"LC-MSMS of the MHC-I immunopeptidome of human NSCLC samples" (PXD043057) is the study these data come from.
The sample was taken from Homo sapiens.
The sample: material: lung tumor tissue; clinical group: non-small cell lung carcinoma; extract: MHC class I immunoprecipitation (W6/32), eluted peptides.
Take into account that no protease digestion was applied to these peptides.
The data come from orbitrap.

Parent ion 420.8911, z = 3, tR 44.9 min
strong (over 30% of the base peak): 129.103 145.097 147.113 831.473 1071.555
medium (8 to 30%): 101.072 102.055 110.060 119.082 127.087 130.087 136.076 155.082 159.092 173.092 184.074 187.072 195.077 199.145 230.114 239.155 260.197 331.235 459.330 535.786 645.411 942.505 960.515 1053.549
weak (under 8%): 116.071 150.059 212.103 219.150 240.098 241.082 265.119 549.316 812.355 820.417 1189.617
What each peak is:
1071.555	y9-NH3
129.103	y1-H2O
831.473	y7
145.097	a2
147.113	y1
942.505	y8-H2O
645.411	y5
960.515	y8
173.092	b2
535.786	y9-H2O++
331.235	y3
130.087	y1-NH3
230.114	internal TQ
101.072	imm(Q)
159.092	imm(W)
260.197	y2
187.072	internal EG
459.330	y4
102.055	imm(E)
155.082	b2-H2O
212.103	internal TQ-H2O
1189.617	y10
ID: ATQEGEWKALK
Chance of being right: 0.99
Modified residues: none; Theoretical neutral mass: 1259.6510 Da; Matched intensity: 73%; Taxon: Homo sapiens; Observed mass: 1259.651 Da; Order not fixed by the main ion series: G5-E6